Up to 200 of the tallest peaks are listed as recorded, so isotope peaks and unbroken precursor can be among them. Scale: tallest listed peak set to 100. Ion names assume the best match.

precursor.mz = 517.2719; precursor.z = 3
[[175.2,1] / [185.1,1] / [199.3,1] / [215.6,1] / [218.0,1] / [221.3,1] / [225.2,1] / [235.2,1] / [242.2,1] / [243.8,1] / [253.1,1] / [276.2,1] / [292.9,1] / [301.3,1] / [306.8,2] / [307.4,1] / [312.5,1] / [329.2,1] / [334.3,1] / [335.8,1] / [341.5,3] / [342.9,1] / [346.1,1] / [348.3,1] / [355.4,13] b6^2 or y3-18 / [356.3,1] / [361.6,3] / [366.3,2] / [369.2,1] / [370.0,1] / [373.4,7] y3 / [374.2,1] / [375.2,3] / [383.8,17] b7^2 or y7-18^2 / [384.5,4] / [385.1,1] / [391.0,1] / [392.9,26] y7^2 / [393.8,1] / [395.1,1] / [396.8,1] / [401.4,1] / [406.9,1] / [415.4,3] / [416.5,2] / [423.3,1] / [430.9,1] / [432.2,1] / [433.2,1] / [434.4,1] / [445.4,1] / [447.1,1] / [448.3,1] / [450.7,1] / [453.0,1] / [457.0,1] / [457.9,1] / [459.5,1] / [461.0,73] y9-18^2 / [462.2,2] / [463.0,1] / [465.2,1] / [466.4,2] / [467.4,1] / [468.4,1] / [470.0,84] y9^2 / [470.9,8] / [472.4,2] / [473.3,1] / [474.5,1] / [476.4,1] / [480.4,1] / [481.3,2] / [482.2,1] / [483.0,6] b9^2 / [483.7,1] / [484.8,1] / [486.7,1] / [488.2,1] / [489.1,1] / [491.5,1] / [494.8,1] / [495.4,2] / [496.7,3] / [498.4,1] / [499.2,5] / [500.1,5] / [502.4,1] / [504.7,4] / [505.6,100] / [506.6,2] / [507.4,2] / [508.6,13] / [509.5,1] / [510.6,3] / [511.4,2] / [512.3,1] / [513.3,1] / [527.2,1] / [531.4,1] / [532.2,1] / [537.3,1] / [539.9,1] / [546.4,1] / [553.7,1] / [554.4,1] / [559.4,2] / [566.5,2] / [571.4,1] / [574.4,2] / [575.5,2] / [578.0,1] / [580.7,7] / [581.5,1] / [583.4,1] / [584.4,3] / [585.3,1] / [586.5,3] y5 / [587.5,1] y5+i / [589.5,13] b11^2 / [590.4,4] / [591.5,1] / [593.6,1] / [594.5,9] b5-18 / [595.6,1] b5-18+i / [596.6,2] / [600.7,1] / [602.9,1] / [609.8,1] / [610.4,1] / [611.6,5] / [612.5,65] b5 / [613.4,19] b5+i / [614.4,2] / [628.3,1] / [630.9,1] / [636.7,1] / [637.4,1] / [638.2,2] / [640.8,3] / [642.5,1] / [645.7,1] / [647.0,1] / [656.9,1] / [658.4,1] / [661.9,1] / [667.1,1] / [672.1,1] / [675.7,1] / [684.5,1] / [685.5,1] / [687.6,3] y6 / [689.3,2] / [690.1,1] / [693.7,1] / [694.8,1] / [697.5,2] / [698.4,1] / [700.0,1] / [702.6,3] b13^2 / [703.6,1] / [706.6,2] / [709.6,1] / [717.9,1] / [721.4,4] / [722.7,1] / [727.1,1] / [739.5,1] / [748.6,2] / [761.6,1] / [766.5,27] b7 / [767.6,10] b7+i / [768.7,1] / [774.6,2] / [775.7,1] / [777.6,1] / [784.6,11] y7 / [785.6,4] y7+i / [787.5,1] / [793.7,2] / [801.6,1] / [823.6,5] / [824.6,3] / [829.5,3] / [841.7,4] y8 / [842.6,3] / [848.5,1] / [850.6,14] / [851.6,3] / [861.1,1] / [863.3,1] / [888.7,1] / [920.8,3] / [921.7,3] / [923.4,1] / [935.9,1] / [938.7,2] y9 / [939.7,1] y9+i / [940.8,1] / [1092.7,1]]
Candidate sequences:
1) N[Deamidated]HLFVPGPTNVPEK, highly likely, 95%
Formula: C71H108N18O21
Monoisotopic mass: 1548.7936 Da
Share of listed intensity explained: 53%
Bond coverage: 7 of 13
Precursor neutral mass: 1548.794 Da

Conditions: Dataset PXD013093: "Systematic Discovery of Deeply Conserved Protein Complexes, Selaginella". Biological source: Selaginella moellendorffii. Sample conditions: run type: fraction series; material: green tissue; extract: native protein extract, size exclusion chromatography; fraction: SEC fraction 33. Cleaved with trypsin. The experiment used Orbitrap Fusion Lumos as its mass spectrometer. The fragment scans are low resolution (about ±0.5 m/z).